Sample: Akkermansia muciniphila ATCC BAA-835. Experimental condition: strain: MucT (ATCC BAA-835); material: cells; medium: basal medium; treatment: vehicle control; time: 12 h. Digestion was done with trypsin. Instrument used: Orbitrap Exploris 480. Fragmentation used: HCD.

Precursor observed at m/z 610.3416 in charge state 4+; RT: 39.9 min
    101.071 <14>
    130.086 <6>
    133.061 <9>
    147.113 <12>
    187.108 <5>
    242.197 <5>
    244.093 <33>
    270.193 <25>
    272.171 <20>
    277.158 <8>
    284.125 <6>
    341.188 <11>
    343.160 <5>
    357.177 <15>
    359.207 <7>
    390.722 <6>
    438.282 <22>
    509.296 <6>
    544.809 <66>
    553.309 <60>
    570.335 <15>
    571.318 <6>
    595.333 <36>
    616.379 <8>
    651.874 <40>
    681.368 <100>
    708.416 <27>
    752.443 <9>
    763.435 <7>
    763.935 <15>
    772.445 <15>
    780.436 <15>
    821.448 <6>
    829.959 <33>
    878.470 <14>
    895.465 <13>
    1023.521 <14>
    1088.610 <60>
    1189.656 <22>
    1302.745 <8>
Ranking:
1. RIPADQVDQLLTPIFDREAIK	99%
Calculated monoisotopic mass: 2437.3329 Da; Share of listed intensity explained: 92%; Organism: Akkermansia muciniphila
Assigned peaks:
- y1, 147.113
- y5, 616.379
- y7, 878.470
- y9, 1088.610
- y9++, 544.809
- y10, 1189.656
- y10++, 595.333
- y11, 1302.745
- y11++, 651.874
- y12++, 708.416
- y13++, 772.445
- y14++, 829.959
- y20++++, 571.318
- b2, 270.193
- b4, 438.282
- b5, 553.309
- b5++, 277.158
- b6, 681.368
- b6++, 341.188
- b7, 780.436
- b7++, 390.722
- b8, 895.465
- b9, 1023.521
- y1-NH3, 130.086
- y13-H2O++, 763.435
- y13-NH3++, 763.935
- y14-NH3++, 821.448
- a2, 242.197
- a7, 752.443
- int. DQ, 244.093
- int. PAD, 284.125
- int. DQV, 343.160
- int. DQL, 357.177
- imm. Q, 101.071